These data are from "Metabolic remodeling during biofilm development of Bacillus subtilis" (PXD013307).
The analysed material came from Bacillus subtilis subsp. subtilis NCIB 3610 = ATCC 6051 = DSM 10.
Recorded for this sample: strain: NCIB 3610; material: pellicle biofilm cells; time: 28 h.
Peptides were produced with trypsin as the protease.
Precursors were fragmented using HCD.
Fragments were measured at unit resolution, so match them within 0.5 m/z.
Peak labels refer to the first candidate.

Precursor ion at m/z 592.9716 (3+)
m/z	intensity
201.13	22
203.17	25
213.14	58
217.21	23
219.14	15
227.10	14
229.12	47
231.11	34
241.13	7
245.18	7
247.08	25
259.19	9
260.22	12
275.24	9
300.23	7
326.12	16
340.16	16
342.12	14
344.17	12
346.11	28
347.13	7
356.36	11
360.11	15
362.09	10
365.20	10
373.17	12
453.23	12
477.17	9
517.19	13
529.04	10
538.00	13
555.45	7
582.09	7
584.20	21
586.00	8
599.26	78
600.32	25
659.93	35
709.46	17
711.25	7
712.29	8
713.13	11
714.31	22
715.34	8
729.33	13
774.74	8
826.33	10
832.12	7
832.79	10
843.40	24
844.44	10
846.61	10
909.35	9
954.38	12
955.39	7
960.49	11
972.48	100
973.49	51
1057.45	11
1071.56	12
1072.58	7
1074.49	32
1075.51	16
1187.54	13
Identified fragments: [(275.24, "y2"), (259.19, "y4 2+"), (846.61, "y7"), (960.49, "y8"), (1074.49, "y9"), (538.00, "y9 2+"), (1187.54, "y10"), (659.93, "y11 2+"), (709.46, "y12 2+"), (774.74, "y13 2+"), (832.79, "y14 2+"), (555.45, "y14 3+"), (229.12, "b2"), (360.11, "b3"), (714.31, "y6-H2O"), (342.12, "b3-H2O"), (201.13, "a2"), (517.19, "y4 or y13 3+"), (1075.51, "y9 isotope")]
Proposed sequence: IDMVMINNNNTELKK
Estimated confidence: confident
Competing matches: n/a
Monoisotopic mass: 1775.8910 Da; Backbone bonds with an ion: 10 of 14; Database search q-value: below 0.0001; Source protein: Oligopeptide-binding protein OppA (oppA, P24141); Residues: 248-262; Taxon: Bacillus subtilis; Measured neutral mass: 1775.893 Da; Residues the ladder does not order: N9-T11, E12-L13